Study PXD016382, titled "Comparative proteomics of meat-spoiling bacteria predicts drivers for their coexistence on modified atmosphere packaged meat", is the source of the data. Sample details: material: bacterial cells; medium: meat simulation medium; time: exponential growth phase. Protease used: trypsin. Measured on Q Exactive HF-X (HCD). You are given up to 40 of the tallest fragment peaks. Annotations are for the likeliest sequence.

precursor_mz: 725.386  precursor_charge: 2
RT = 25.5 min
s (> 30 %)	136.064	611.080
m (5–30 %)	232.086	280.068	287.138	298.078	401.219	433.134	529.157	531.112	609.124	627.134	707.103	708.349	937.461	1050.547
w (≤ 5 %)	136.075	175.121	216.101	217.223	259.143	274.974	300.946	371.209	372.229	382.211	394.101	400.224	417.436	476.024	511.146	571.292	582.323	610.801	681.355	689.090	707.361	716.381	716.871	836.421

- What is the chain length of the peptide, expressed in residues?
  The peptide is 14 residues long.

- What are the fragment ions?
  371.209 -> y3 +SHK; 571.292 -> y5 +AE; 708.349 -> y6 +H; 836.421 -> y7 +Q; 937.461 -> y8 +T; 1050.547 -> y9 +L; 582.323 -> y10^2 +I; 216.101 -> b3 +TGG; 287.138 -> b4 +A; 400.224 -> b5 +I; 382.211 -> b5-H2O; 259.143 -> a4; 372.229 -> a5; 716.381 -> precursor-H2O^2; 716.871 -> precursor-NH3^2

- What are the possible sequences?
  TGGAILTQHAESHK (almost certain, 99%)

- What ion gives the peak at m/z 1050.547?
  The identity of the m/z 1050.547 peak is y9: the last 9 residues (LTQHAESHK), charge 1+.

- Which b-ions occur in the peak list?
  b3, b4 and b5.